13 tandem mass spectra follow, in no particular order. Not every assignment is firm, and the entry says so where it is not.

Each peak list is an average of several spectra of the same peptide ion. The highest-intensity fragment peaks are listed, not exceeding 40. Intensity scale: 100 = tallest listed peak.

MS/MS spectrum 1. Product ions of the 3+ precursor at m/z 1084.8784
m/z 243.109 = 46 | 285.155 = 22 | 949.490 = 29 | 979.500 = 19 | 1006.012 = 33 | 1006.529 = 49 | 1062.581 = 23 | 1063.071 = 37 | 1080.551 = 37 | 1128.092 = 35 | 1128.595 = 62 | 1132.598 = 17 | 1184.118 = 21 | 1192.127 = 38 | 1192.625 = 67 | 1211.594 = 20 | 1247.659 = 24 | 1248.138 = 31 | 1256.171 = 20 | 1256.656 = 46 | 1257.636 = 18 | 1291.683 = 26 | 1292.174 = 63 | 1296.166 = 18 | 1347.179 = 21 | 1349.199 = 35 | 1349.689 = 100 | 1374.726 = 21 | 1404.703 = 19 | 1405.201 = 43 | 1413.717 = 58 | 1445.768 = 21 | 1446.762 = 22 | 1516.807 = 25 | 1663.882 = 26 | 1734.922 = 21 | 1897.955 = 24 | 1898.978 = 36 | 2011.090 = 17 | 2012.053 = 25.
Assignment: GINQQDAQQM[Oxidation]IIYAFAAELTEALRDEGLK
Conf.: 60%
Other possibilities: anything else, 40%
What each peak is: [(285.155, "b3 +GIN")]

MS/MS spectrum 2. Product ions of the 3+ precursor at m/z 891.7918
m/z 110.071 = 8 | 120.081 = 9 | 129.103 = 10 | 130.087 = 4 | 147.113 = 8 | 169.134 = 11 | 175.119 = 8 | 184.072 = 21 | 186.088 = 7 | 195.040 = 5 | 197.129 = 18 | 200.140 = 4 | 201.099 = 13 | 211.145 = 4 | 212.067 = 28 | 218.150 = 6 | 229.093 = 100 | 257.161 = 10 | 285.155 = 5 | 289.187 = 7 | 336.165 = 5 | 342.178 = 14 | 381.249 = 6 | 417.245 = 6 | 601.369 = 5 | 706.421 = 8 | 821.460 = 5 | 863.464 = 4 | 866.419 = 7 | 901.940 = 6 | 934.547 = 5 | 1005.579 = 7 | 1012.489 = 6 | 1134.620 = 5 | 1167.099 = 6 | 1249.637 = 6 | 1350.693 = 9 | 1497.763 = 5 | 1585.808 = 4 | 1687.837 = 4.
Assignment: NNIPVIAQHTGADSASVIFDAIQAAK with a sodium ion in place of a proton (+21.982 Da); the site is not settled
Conf.: 90%
From protein: Signal recognition particle receptor FtsY (ftsY, P10121)
What each peak is: [(147.113, "y1 +K"), (218.150, "y2 +A"), (289.187, "y3 +A"), (417.245, "y4 +Q"), (601.369, "y6 +AI"), (863.464, "y8 +FD"), (229.093, "b2 +NN"), (342.178, "b3 +I"), (129.103, "y1-H2O"), (130.087, "y1-NH3"), (200.140, "y2-H2O"), (212.067, "b2-NH3"), (201.099, "a2"), (169.134, "internal PV-CO"), (197.129, "internal PV"), (211.145, "internal IP"), (381.249, "internal PVIA"), (110.071, "imm(H)"), (120.081, "imm(F)")]

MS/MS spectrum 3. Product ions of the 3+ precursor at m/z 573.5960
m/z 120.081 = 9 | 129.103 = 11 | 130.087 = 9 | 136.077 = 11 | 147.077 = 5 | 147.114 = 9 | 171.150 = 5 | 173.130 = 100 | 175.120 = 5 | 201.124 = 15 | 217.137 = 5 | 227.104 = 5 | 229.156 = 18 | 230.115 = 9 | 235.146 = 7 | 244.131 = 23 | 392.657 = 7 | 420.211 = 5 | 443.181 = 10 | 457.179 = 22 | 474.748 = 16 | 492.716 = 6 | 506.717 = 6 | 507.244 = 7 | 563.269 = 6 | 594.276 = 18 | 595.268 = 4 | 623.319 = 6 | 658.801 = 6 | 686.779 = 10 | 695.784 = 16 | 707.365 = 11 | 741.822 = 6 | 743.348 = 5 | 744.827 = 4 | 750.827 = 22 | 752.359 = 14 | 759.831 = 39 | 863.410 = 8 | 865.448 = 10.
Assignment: SLSDTLEEVLSSSGEK and a potassium ion in place of a proton (+37.956 Da), position not fixed by the fragments
Conf.: 90%
From protein: Uncharacterized protein YqjD (yqjD, P64581)
What each peak is: [(147.114, "y1 +K"), (420.211, "y4 +SGE"), (507.244, "y5 +S"), (594.276, "y6 +S"), (707.365, "y7 +L"), (658.801, "y12²⁺"), (759.831, "y14²⁺ +SD"), (201.124, "b2 +SL"), (129.103, "y1-H2O"), (130.087, "y1-NH3"), (750.827, "y14-H2O²⁺"), (173.130, "a2")]

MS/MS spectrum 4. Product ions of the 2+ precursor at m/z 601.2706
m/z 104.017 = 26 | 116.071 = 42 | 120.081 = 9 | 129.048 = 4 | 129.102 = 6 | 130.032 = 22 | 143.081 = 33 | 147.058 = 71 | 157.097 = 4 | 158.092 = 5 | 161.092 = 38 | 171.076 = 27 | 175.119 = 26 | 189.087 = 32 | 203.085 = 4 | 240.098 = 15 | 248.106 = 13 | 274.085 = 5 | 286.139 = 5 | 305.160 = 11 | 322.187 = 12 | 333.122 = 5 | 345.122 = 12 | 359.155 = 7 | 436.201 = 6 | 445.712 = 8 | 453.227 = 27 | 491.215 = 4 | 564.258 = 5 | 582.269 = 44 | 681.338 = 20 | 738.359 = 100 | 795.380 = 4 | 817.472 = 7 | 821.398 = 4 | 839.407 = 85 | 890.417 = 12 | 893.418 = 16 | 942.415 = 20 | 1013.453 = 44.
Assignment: STC[Propionamide]TGVEMFR
Conf.: 99%
Molecular formula: C49H80N14O17S2
Bond coverage: 8 of 9
Stretches of unproven order: S1-T2
What each peak is: [(175.119, "y1 +R"), (322.187, "y2 +F"), (453.227, "y3 +M"), (582.269, "y4 +E"), (681.338, "y5 +V"), (738.359, "y6 +G"), (839.407, "y7 +T"), (1013.453, "y8 +C[Propionamide]"), (189.087, "b2 +ST"), (158.092, "y1-NH3"), (305.160, "y2-NH3"), (436.201, "y3-NH3"), (564.258, "y4-H2O"), (821.398, "y7-H2O"), (171.076, "b2-H2O"), (345.122, "b3-H2O"), (161.092, "a2"), (129.102, "internal GV-CO"), (157.097, "internal GV"), (286.139, "internal GVE"), (333.122, "internal C[Propionamide]TG"), (120.081, "imm(F)")]

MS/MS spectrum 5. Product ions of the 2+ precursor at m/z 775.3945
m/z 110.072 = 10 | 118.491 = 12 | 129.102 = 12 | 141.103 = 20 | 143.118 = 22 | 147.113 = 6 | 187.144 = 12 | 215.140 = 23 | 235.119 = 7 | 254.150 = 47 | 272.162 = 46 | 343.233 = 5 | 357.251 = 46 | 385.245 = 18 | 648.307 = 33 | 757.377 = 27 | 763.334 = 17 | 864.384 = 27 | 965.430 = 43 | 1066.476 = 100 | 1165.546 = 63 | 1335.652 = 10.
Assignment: ITGIVTTTDNGGSTGR
Conf.: 70%
Other possibilities: LTGIVTTTDNGGSTGR, 30%
What each peak is for the first candidate: [(648.307, "y7"), (763.334, "y8 +D"), (864.384, "y9 +T"), (965.430, "y10 +T"), (1066.476, "y11 +T"), (1165.546, "y12 +V"), (1335.652, "y14 +GI"), (215.140, "b2 +IT"), (272.162, "b3 +G"), (385.245, "b4 +I"), (254.150, "b3-H2O"), (187.144, "a2"), (357.251, "a4")]

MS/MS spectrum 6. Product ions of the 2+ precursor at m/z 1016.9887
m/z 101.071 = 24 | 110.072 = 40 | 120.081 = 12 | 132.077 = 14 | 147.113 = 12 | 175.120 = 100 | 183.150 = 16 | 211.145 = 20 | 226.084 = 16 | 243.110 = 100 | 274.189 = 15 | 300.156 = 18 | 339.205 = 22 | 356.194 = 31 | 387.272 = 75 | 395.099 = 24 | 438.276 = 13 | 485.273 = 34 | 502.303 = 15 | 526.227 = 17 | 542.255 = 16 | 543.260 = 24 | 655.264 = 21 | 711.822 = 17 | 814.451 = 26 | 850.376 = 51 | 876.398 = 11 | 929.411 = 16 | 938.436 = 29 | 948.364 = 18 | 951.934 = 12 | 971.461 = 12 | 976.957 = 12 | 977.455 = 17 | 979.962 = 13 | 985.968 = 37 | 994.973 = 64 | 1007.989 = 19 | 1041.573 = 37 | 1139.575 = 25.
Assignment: LPQVEGTGGDVQPSQDLVR + a potassium ion in place of a proton (+37.956 Da) (site open)
Conf.: 99%
From protein: Chaperone protein ClpB (clpB, P63284)
What each peak is: [(175.120, "y1 +R"), (274.189, "y2 +V"), (387.272, "y3 +L"), (502.303, "y4 +D"), (814.451, "y7 +PSQ"), (1041.573, "y9 +VQ"), (211.145, "b2 +LP"), (339.205, "b3 +Q"), (438.276, "b4 +V"), (485.273, "y4-NH3"), (1139.575, "y10-NH3"), (951.934, "y18-NH3²⁺"), (183.150, "a2"), (1007.989, "precursor-H2O²⁺"), (101.071, "imm(Q)")]

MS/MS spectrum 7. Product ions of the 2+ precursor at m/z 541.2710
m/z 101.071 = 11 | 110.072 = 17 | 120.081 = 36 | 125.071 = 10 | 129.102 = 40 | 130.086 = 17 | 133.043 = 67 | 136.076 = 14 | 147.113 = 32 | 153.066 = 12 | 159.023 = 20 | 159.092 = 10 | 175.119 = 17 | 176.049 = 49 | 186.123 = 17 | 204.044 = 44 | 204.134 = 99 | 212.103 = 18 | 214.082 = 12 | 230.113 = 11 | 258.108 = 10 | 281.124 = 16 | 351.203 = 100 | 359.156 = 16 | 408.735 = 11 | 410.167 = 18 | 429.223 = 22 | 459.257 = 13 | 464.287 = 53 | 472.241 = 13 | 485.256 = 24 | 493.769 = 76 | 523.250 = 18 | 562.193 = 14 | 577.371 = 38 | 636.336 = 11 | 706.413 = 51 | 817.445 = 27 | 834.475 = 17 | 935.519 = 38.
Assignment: [Carbamyl]-CTQELLFGK
Conf.: 99%
Molecular formula: C47H76N12O15S
Bond coverage: 8 of 8
From protein: Aspartate aminotransferase (aspC, P00509)
Stretches of unproven order: none
What each peak is: [(147.113, "y1 +K"), (204.134, "y2 +G"), (351.203, "y3 +F"), (464.287, "y4 +L"), (577.371, "y5 +L"), (706.413, "y6 +E"), (834.475, "y7 +Q"), (935.519, "y8 +T"), (129.102, "y1-H2O"), (130.086, "y1-NH3"), (186.123, "y2-H2O"), (817.445, "y7-NH3"), (408.735, "y7-H2O²⁺"), (459.257, "y8-H2O²⁺"), (212.103, "internal TQ-H2O"), (230.113, "internal TQ"), (258.108, "internal QE"), (359.156, "internal TQE"), (472.241, "internal TQEL"), (101.071, "imm(Q)"), (120.081, "imm(F)")]

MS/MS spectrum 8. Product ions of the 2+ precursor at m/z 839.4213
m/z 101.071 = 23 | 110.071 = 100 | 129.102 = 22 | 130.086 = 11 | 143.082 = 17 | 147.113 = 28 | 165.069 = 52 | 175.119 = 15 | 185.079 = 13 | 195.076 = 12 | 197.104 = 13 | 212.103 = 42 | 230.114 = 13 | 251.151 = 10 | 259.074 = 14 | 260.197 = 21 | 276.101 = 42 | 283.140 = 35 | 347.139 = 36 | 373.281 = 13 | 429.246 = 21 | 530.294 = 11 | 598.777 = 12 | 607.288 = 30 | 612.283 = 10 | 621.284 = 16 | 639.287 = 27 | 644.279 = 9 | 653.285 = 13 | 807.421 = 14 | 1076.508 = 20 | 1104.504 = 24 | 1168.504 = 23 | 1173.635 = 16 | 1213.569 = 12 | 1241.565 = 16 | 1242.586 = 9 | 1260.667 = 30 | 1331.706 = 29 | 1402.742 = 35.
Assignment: M[Oxidation]QAASGQLQQSHLLK and a sodium ion in place of a proton (+21.982 Da), position not fixed by the fragments
Conf.: 90%
From protein: Large ribosomal subunit protein uL29 (rpmC, P0A7M6)
What each peak is: [(1173.635, "y10"), (1260.667, "y11 +S"), (1331.706, "y12 +A"), (1402.742, "y13 +A"), (276.101, "b2 +M[Oxidation]Q"), (347.139, "b3 +A"), (212.103, "b2-CH4SO"), (259.074, "b2-NH3"), (283.140, "b3-CH4SO"), (807.421, "precursor-CH4SO²⁺"), (230.114, "internal AAS"), (101.071, "imm(Q)"), (110.071, "imm(H)")]

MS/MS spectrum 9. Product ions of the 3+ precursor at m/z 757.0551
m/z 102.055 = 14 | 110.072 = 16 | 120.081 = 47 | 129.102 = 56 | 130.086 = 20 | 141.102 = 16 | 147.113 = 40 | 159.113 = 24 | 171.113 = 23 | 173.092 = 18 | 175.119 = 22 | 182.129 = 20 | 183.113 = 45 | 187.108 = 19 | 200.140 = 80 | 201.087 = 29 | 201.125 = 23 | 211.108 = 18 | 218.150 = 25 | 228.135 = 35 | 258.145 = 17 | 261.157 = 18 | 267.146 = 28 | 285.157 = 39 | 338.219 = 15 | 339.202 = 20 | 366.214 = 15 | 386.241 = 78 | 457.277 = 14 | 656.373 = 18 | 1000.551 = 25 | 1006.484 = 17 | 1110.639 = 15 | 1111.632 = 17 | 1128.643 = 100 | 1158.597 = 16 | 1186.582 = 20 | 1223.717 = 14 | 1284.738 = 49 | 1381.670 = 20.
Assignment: VSTGSLIMVFEVAGEAGAAAPAAK with a sodium ion in place of a proton (+21.982 Da) (unlocalised)
Conf.: 90%
From protein: Dihydrolipoyllysine-residue acetyltransferase component of pyruvate dehydrogenase complex (aceF, P06959)
What each peak is: [(147.113, "y1 +K"), (218.150, "y2 +A"), (386.241, "y4 +PA"), (457.277, "y5 +A"), (656.373, "y8 +GAA"), (1381.670, "y15"), (187.108, "b2 +VS"), (1186.582, "b11"), (129.102, "y1-H2O"), (130.086, "y1-NH3"), (200.140, "y2-H2O"), (201.125, "y2-NH3"), (159.113, "a2"), (1158.597, "a11"), (228.135, "internal VAG"), (258.145, "internal GSL"), (102.055, "imm(E)"), (120.081, "imm(F)")]

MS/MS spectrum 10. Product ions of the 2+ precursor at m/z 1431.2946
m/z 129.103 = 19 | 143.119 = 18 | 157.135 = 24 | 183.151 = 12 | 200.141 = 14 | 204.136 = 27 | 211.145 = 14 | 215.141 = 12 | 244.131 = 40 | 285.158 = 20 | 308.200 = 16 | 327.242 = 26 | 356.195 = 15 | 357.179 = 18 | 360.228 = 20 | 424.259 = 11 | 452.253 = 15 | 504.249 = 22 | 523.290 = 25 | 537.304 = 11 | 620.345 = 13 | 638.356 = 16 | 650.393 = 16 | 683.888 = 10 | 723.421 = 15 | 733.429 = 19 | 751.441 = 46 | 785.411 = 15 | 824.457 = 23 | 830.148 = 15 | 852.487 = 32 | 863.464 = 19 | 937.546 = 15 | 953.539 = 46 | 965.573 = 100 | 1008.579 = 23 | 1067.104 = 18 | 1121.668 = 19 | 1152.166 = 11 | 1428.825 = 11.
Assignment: M[Oxidation]ARIAGINIPDHKHAVIALTSIYGVGK
Conf.: 90%
Molecular formula: C128H213N37O35S
Bond coverage: 11 of 26
From protein: Small ribosomal subunit protein uS13 (rpsM, P0A7S9)
Stretches of unproven order: M1-A5, G6-I7, N8-I9, P10-K13, H14-V16, T20-I22, G24-V25, G26-K27
What each peak is: [(204.136, "y2 +GK"), (360.228, "y4 +GV"), (523.290, "y5 +Y"), (824.457, "y8 +TSI"), (937.546, "y9 +L"), (1008.579, "y10 +A"), (1121.668, "y11 +I"), (1428.825, "y14 +HAV"), (953.539, "y18²⁺"), (1067.104, "y20²⁺ +NI"), (1152.166, "y22²⁺ +GI"), (129.103, "y1-H2O"), (357.179, "b3-H2O"), (285.158, "internal GIN"), (356.195, "internal AGIN")]

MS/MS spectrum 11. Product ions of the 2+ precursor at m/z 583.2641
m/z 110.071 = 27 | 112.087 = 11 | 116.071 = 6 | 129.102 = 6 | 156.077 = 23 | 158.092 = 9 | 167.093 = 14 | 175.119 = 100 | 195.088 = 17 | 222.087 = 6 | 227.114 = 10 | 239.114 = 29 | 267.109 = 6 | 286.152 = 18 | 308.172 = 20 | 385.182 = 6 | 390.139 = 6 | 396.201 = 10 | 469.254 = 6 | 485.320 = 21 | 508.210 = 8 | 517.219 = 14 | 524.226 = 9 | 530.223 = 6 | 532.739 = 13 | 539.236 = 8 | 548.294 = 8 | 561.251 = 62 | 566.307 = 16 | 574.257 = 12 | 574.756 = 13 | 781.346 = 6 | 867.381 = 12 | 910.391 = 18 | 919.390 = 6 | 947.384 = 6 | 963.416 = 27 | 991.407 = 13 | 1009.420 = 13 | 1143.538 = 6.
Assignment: THEQTTAAER plus a sodium ion in place of a proton (+21.982 Da), site not determined
Conf.: 90%
From protein: Purine nucleoside phosphorylase DeoD-type (deoD, P0ABP8)
What each peak is: [(175.119, "y1 +R"), (532.739, "y9²⁺"), (239.114, "b2 +TH"), (390.139, "b3 +E[Cation:Na]"), (991.407, "b9"), (158.092, "y1-NH3"), (286.152, "y2-H2O"), (910.391, "y8-NH3"), (524.226, "y9-NH3²⁺"), (963.416, "a9"), (574.257, "precursor-H2O²⁺"), (574.756, "precursor-NH3²⁺"), (110.071, "imm(H)"), (112.087, "imm(R-NH3)")]

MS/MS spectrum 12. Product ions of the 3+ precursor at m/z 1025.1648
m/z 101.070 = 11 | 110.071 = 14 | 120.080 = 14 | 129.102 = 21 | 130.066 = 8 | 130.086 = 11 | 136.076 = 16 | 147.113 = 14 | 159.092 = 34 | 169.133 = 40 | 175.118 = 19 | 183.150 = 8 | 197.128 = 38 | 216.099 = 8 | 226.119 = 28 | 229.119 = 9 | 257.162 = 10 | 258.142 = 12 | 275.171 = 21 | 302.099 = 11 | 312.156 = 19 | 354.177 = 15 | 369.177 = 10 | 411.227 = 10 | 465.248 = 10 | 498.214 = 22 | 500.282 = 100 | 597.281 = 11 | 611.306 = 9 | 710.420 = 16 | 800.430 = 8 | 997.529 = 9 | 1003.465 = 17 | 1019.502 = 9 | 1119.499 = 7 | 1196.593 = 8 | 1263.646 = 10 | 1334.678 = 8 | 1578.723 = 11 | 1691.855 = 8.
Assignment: VPVDGEITQGEAWLDEAMLTGEPIPQQK, carrying a sodium ion in place of a proton (+21.982 Da) at an undetermined site
Conf.: 90%
From protein: Copper-exporting P-type ATPase (copA, Q59385)
What each peak is: [(147.113, "y1 +K"), (275.171, "y2 +Q"), (500.282, "y4 +PQ"), (710.420, "y6 +PI"), (997.529, "y9 +TGE"), (197.128, "b2 +VP"), (411.227, "b4 +VD"), (597.281, "b6 +GE"), (129.102, "y1-H2O"), (130.086, "y1-NH3"), (257.162, "y2-H2O"), (258.142, "y2-NH3"), (169.133, "a2"), (226.119, "internal PQ"), (229.119, "internal LD"), (302.099, "internal DGE"), (312.156, "internal PVD"), (354.177, "internal PQQ"), (369.177, "internal PVDG"), (498.214, "internal PVDGE"), (611.306, "internal PVDGEI"), (101.070, "imm(Q)"), (159.092, "imm(W)")]

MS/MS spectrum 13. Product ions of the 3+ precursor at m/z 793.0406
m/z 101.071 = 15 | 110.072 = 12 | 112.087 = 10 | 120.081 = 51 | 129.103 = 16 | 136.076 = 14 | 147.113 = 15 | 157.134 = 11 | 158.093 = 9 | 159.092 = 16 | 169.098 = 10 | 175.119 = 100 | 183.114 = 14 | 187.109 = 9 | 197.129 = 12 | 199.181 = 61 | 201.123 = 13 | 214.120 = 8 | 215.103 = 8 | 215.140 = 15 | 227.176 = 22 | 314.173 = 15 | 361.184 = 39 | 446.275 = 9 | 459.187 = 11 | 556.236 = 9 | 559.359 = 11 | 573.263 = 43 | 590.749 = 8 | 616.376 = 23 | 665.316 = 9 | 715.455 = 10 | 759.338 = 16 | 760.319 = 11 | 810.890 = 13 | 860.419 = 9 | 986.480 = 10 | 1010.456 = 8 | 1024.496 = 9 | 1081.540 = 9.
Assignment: LIDQGDDAIAEVLNLWPDADR with a potassium ion in place of a proton (+37.956 Da) (unlocalised)
Conf.: 90%
From protein: Dual-action ribosomal maturation protein DarP (darP, P0A8X0)
What each peak is: [(175.119, "y1 +R"), (361.184, "y3 +AD"), (573.263, "y5 +PD"), (759.338, "y6 +W"), (986.480, "y8 +NL"), (810.890, "y14²⁺"), (227.176, "b2 +LI"), (158.093, "y1-NH3"), (459.187, "y4-NH3"), (556.236, "y5-NH3"), (1081.540, "y9-H2O"), (199.181, "a2"), (101.071, "imm(Q)"), (112.087, "imm(R-NH3)"), (159.092, "imm(W)")]

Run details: Organism of origin: Escherichia coli. Fragmentation mode: HCD.